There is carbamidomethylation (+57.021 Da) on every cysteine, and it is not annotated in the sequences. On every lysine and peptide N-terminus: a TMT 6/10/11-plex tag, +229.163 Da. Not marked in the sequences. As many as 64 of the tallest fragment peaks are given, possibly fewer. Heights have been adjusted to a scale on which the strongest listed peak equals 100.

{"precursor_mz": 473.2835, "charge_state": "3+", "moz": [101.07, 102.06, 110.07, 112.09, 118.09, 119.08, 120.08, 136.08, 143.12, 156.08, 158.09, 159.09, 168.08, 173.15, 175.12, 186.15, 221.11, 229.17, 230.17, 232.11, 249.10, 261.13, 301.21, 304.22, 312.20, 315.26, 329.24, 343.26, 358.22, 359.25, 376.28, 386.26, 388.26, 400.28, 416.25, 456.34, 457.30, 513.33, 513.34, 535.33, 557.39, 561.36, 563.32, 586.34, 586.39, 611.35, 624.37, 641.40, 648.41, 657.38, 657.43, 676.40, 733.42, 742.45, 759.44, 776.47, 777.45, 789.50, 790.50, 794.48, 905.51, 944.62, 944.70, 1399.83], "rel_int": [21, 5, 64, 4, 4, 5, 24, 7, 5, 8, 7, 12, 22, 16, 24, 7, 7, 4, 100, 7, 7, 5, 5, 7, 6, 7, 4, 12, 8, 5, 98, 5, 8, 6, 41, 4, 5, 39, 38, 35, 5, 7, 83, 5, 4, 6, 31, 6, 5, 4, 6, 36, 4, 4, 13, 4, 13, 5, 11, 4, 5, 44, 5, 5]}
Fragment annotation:
- y1 +K, 376.28
- y2 +H, 513.33
- y3 +Q, 641.40
- y4 +T, 742.45
- b1 +W, 416.25
- b2 +F, 563.32
- b3 +L, 676.40
- b4 +T, 777.45
- b5 +Q, 905.51
- y3-NH3, 624.37
- b4-H2O, 759.44
- a1, 388.26
- a2, 535.33
- a3, 648.41
- imm(Q), 101.07
- imm(H), 110.07
- imm(F), 120.08
- imm(W), 159.09
- intact tag, 230.17
Peptide call: WFLTQHK
Posterior probability: 0.99
Other candidates: nothing close
Matched intensity: 63%
Backbone bonds with an ion: 6 of 6
Protein match: ABC-type transporter, periplasmic component: NitT family (H16_A0359, Q0KER1)
Protein's organism: Cupriavidus necator
Neutral mass: 1416.829 Da
Specificity: one end was not made by the enzyme

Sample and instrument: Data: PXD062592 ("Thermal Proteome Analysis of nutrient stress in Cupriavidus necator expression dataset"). Sample origin: Cupriavidus necator H16. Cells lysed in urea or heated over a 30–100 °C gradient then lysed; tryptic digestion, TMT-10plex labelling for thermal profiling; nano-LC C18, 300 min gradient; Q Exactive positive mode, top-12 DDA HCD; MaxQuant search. Experimental condition: strain: H16; material: cells. Protein digestion was performed with trypsin. Data acquired on Q Exactive. These are deconvoluted peaks, so an ion of higher charge, the precursor included, can appear at its 1+ m/z.